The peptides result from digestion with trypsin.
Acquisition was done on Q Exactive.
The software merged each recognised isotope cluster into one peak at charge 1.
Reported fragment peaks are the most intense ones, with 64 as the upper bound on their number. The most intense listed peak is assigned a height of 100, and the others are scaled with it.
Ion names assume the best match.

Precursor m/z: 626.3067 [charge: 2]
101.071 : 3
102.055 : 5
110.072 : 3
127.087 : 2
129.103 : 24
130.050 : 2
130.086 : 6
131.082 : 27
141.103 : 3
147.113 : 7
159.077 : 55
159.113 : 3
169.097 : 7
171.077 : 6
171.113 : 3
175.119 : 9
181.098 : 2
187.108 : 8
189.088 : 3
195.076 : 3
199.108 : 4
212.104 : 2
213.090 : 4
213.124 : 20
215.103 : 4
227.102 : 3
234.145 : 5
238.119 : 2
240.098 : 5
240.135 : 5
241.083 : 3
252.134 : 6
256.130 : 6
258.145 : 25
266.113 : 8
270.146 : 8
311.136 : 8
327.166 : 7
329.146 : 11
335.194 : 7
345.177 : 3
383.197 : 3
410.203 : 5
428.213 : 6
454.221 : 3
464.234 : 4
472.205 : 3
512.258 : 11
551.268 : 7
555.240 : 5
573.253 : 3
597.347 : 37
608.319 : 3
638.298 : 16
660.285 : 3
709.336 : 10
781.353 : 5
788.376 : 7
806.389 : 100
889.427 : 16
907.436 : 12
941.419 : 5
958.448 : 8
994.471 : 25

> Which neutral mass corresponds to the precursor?
1250.599 Da, i.e. (m/z − 1.00728) × 2.

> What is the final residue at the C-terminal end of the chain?
Lysine [K].

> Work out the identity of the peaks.
y1 147.113
y2 234.145
y3 335.194
y4 464.234
y5 551.268
y6 638.298
y7 709.336
y8 806.389
y9 907.436
y9^2 454.221
y10 994.471
b2 159.077
b3 258.145
b4 345.177
b9 788.376
y1-H2O 129.103
y1-NH3 130.086
y6-NH3^2 311.136
y9-H2O 889.427
b3-H2O 240.135
b4-H2O 327.166
b5-H2O 428.213
a2 131.082
int(PA-CO) 141.103
int(VS-CO) 159.113
int(PA) 169.097
int(ST-H2O) 171.077
int(AV) 171.113
int(TP-H2O) 181.098
int(VS) 187.108
int(ST) 189.088
int(TP) 199.108
int(PAS-H2O) 238.119
int(TPA-H2O) 252.134
int(PAS) 256.130
int(TPA) 270.146
int(PASSE) 472.205
int(PASSET) 573.253
immonium E 102.055

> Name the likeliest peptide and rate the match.
1) SAVSTPASSETSK (0.99)

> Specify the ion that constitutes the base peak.
At m/z 806.389: y8, corresponding to the last 8 residues (PASSETSK), charge 1+.